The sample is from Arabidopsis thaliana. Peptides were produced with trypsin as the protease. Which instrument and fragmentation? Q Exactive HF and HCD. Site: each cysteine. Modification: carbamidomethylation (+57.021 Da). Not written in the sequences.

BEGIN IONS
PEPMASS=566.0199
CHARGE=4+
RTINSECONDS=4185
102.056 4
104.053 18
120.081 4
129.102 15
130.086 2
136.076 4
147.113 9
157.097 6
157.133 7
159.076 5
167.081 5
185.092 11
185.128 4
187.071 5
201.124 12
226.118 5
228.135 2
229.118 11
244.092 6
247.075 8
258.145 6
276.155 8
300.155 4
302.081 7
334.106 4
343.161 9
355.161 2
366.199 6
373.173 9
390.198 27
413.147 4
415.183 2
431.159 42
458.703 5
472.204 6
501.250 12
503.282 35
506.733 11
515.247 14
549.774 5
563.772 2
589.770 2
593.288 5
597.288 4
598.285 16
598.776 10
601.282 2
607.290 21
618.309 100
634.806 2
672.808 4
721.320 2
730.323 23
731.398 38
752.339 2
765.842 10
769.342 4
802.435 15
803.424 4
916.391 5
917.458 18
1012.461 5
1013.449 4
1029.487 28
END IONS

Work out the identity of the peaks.
imm E 102.06, imm M 104.05, y1-18 129.10, y1-17 130.09, y1 147.11, int(PS-28) 157.10, int(AL-28) 157.13, int(DA-28) 159.08, int(PS-18) 167.08, int(PS) 185.09, int(AL) 185.13, int(DA) 187.07, int(LD-28) 201.12, b2-18 226.12, int(NL) 228.14, int(LD) 229.12, int(NE) 244.09, int(MD) 247.08, y2-18 258.15, y2 276.16, int(DAL) 300.16, int(SMD) 334.11, int(DNL) 343.16, y6(2+) 366.20, y3-17 373.17, y3 390.20, int(DALD) 415.18, int(PSMD) 431.16, b8(2+) 458.70, int(EDNL) 472.20, y4 503.28, b9-17(2+) 506.73, b9(2+) 515.25, b10(2+) 563.77, b11-18(2+) 598.29, b11-17(2+) 598.78, y5-17 601.28, b11(2+) 607.29, y5 618.31, b12(2+) 672.81, b13-18(2+) 721.32, b13(2+) 730.32, y6 731.40, b14(2+) 765.84, y7 802.44, b8 916.39, y8 917.46, b9-17 1012.46, b9 1029.49

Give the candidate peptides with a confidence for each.
DKGKEEDNLPSMDALDINEK [0.99]